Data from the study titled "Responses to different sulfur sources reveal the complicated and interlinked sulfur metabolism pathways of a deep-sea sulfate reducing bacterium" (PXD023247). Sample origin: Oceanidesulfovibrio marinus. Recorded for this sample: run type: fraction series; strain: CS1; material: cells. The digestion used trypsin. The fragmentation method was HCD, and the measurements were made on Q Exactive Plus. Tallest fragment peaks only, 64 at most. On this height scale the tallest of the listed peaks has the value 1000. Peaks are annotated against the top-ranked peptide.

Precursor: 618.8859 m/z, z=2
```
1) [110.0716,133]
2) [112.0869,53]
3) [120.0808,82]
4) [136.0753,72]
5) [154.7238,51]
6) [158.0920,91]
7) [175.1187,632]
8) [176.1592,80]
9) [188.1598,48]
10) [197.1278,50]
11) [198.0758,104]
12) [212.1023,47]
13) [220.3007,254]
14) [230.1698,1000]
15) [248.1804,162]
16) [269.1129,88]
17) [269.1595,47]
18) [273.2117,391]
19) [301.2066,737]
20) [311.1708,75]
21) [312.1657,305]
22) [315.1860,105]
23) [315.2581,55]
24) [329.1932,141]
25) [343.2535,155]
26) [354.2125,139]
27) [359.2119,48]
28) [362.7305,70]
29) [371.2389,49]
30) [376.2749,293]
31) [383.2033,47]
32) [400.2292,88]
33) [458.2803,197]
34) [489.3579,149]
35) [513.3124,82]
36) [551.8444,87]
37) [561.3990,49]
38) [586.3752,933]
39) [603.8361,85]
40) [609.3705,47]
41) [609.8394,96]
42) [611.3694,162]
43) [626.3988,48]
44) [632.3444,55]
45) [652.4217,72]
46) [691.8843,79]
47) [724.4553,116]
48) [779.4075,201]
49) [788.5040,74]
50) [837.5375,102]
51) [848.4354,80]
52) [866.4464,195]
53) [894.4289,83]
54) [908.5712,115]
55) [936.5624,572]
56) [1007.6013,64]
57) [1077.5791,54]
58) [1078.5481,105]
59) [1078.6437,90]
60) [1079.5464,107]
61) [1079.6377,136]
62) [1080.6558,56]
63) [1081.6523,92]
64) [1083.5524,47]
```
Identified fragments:
ion	m/z
y(1)	175.1187
y(3)	329.1932
y(4)	400.2292
y(5)	513.3124
y(6)	626.3988
y(9)	936.5624
b(1)	301.2066
b(4)	611.3694
b(5)	724.4553
b(6)	837.5375
b(7)	908.5712
y(1)-17	158.0920
y(3)-17	312.1657
y(4)-17	383.2033
y(6)-17	609.3705
a(1)	273.2117
int PNV	311.1708
Imm-R-17	112.0869
tag ion	230.1698
ID: [TMT6plex]-APNVILAPGR
P(correct): 0.99
Formula: C53[13C]4H98N15[15N]O14
Share of listed intensity explained: 47%
Bond coverage: 6 of 9
Neutral mass: 1235.757 Da
Probable second peptide in the scan: [TMT6plex]-LDSSFSPVR, 2+, precursor 618.84. Ions: y(3) 371.2389, b(2) 458.2803, b(4) 632.3444, b(5) 779.4075, b(6) 866.4464, y(8) 894.4289